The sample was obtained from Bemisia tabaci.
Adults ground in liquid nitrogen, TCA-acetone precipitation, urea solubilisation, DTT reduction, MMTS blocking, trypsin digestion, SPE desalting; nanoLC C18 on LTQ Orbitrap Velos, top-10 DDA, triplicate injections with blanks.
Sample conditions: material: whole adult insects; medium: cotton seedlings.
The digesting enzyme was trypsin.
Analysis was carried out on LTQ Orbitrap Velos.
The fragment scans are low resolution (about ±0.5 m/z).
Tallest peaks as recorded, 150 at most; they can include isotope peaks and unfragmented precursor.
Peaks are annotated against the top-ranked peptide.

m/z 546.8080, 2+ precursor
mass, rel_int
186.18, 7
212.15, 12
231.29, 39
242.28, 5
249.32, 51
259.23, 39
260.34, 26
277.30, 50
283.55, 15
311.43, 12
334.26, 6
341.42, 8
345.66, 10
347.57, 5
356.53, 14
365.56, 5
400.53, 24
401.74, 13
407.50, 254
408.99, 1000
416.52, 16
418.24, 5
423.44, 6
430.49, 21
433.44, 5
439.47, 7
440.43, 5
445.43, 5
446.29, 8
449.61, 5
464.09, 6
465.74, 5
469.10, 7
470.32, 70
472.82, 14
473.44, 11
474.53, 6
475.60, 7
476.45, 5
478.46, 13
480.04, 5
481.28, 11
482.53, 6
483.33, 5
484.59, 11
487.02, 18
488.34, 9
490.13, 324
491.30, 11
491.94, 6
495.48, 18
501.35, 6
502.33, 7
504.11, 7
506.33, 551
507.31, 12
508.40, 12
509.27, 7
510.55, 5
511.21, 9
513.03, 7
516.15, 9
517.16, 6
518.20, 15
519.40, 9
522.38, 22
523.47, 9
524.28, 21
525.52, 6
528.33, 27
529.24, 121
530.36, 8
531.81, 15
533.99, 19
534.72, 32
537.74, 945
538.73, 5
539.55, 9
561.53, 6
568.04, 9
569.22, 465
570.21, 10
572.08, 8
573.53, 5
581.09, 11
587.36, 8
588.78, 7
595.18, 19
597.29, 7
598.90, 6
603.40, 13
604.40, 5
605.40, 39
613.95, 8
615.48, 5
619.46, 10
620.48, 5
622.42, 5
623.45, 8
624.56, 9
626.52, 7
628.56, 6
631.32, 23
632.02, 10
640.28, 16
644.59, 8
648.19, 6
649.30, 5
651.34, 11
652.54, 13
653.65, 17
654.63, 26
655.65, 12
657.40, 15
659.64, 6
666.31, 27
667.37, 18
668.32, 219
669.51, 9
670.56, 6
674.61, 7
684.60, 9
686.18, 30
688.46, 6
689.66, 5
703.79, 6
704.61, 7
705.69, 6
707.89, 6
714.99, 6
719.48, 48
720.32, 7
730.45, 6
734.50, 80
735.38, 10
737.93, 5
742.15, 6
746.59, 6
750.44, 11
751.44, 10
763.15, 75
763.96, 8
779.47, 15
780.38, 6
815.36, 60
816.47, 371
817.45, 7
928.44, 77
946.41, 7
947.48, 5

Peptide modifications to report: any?
The answer is no.

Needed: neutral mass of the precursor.
A neutral mass of 1091.601 Da follows from (m/z − 1.00728) × 2.

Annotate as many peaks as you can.
407.50 -> y3 +FLK | 506.33 -> y4 +V | 605.40 -> y5 +V | 719.48 -> y6 +N | 816.47 -> y7 +P | 408.99 -> y7++ | 259.23 -> b2-H2O | 470.32 -> b4-H2O | 569.22 -> b5-H2O | 668.32 -> b6-H2O | 815.36 -> b7-H2O | 928.44 -> b8-H2O | 537.74 -> precursor-H2O++ | 507.31 -> y4 isotope | 570.21 -> b5-H2O isotope | 669.51 -> b6-H2O isotope | 720.32 -> y6 isotope | 817.45 -> y7 isotope

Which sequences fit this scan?
EFPNVVFLK
Estimated confidence: 99%
Not ruled out: none